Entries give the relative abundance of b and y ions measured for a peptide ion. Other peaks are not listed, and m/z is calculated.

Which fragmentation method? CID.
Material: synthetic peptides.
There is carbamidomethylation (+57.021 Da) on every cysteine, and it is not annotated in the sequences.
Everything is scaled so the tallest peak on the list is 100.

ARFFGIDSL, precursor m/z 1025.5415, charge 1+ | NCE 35
334.161   1 = y3, 375.214   1 = b3, 447.245   1 = y4,
504.266   1 = y5, 522.282   1 = b4, 579.304   1 = b5,
651.335   1 = y6, 692.388   2 = b6, 798.403   1 = y7,
807.415   100 = b7, 894.447   3 = b8, 954.504   1 = y8

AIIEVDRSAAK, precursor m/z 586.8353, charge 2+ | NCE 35
185.128   7 = b2, 218.150   6 = y2, 266.664   1 = y5(2+),
289.187   2 = y3, 298.213   8 = b3, 324.177   1 = y6(2+),
373.711   4 = y7(2+), 376.219   3 = y4, 399.229   4 = b7(2+),
427.255   12 = b4, 438.233   13 = y8(2+), 442.745   5 = b8(2+),
478.264   3 = b9(2+), 494.775   100 = y9(2+), 526.324   8 = b5,
532.320   42 = y5, 551.317   18 = y10(2+), 641.350   12 = b6,
647.347   19 = y6, 746.416   32 = y7, 797.452   5 = b7,
875.458   36 = y8, 884.484   4 = b8, 955.521   18 = b9,
988.542   21 = y9, 1026.558   37 = b10, 1101.626   1 = y10

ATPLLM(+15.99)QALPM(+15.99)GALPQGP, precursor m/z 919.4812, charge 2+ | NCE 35
301.151   1 = y3, 383.229   1 = b4, 398.203   17 = y4,
496.313   1 = b5, 511.287   6 = y5, 582.325   1 = y6,
639.346   1 = y7, 643.348   2 = b6, 771.407   2 = b7,
786.381   1 = y8, 842.444   10 = b8, 883.434   100 = y9,
955.528   52 = b9, 996.518   12 = y10, 1052.581   1 = b10,
1067.555   2 = y11, 1195.614   3 = y12, 1199.616   2 = b11,
1256.638   1 = b12, 1327.675   6 = b13, 1342.649   2 = y13,
1440.759   23 = b14, 1455.733   1 = y14, 1537.812   1 = b15,
1568.818   1 = y15, 1665.870   1 = y16, 1722.892   1 = b17

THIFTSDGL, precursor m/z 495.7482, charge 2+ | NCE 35
189.123   34 = y2, 239.114   19 = b2, 250.137   1 = b4(2+),
304.150   31 = y3, 344.177   1 = b6(2+), 352.198   42 = b3,
391.182   37 = y4, 401.690   3 = b7(2+), 430.201   44 = b8(2+),
445.224   1 = y8(2+), 499.266   7 = b4, 600.314   73 = b5,
639.298   15 = y6, 687.346   38 = b6, 752.383   9 = y7,
802.373   74 = b7, 859.394   100 = b8, 889.441   1 = y8

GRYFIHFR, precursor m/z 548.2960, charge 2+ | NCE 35
175.119   37 = y1, 214.130   19 = b2, 319.176   1 = b5(2+),
322.187   27 = y2, 360.203   21 = y5(2+), 377.193   5 = b3,
387.706   62 = b6(2+), 441.735   27 = y6(2+), 459.246   50 = y3,
461.240   39 = b7(2+), 519.785   11 = y7(2+), 524.262   13 = b4,
572.330   37 = y4, 637.346   37 = b5, 719.399   48 = y5,
774.405   65 = b6, 882.462   100 = y6, 921.473   76 = b7,
1038.563   1 = y7

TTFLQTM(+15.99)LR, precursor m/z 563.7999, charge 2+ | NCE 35
175.119   8 = y1, 203.103   8 = b2, 288.203   13 = y2,
350.171   16 = b3, 389.218   7 = y6(2+), 435.238   19 = y3,
462.752   100 = y7(2+), 463.255   100 = b4, 513.276   8 = y8(2+),
536.286   56 = y4, 591.314   10 = b5, 664.345   60 = y5,
692.361   7 = b6, 777.429   40 = y6, 839.397   3 = b7,
924.497   38 = y7, 952.481   4 = b8, 1025.545   1 = y8

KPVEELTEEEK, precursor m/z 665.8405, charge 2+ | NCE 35
226.155   7 = b2, 276.155   22 = y2, 292.158   1 = b5(2+),
318.148   1 = y5(2+), 325.223   5 = b3, 348.700   1 = b6(2+),
374.690   1 = y6(2+), 399.224   1 = b7(2+), 405.198   10 = y3,
439.211   1 = y7(2+), 454.266   5 = b4, 463.745   1 = b8(2+),
503.732   1 = y8(2+), 528.266   1 = b9(2+), 534.241   8 = y4,
553.267   1 = y9(2+), 583.309   9 = b5, 592.788   3 = b10(2+),
635.288   21 = y5, 696.393   11 = b6, 748.372   22 = y6,
797.440   8 = b7, 877.415   27 = y7, 926.483   21 = b8,
1006.458   83 = y8, 1055.526   54 = b9, 1105.526   44 = y9,
1184.568   31 = b10, 1202.579   100 = y10

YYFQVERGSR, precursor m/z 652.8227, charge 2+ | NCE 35
262.151   5 = y2, 319.172   61 = y3, 327.134   53 = b2,
352.196   1 = y6(2+), 416.225   11 = y7(2+), 474.202   15 = b3,
475.274   100 = y4, 489.759   50 = y8(2+), 493.740   5 = b7(2+),
522.251   1 = b8(2+), 571.291   34 = y9(2+), 602.261   16 = b4,
604.316   16 = y5, 701.329   15 = b5, 703.385   17 = y6,
830.372   19 = b6, 831.443   15 = y7, 978.512   13 = y8,
986.473   29 = b7, 1043.495   10 = b8, 1130.526   46 = b9,
1141.575   13 = y9